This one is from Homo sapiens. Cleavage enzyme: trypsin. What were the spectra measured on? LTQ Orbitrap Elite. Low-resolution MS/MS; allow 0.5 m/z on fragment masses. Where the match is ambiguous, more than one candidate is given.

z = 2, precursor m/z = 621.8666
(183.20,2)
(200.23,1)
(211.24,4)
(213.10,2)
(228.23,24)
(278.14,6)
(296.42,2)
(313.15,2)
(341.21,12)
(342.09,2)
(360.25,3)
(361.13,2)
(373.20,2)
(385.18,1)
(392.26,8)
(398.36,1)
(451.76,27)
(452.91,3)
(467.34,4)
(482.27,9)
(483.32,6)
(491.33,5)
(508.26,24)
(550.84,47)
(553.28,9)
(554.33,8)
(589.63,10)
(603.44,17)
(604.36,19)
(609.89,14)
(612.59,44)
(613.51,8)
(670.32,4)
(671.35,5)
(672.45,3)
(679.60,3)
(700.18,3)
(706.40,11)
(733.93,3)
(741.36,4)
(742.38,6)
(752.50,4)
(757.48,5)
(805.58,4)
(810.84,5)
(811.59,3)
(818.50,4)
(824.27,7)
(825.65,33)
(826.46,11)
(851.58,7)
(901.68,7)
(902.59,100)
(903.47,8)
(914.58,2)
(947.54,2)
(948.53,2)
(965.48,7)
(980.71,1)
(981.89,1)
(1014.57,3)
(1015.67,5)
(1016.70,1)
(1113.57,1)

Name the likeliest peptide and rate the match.
LNIPVSQVNPR(+6.02) (99%)

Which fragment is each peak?
b(2)-NH3 211.24, b(2) 228.23, y(2) 278.14, b(3) 341.21, y(3) 392.26, y(8)++ 451.76, y(4) 491.33, y(9)++ 508.26, parent-H2O++ 612.59, y(6) 706.40, b(7) 752.50, y(7) 805.58, b(8) 851.58, y(8) 902.59, y(8) isotope 903.47, b(9)-H2O 947.54, b(9)-NH3 948.53, b(9) 965.48, y(9) 1015.67, y(9) isotope 1016.70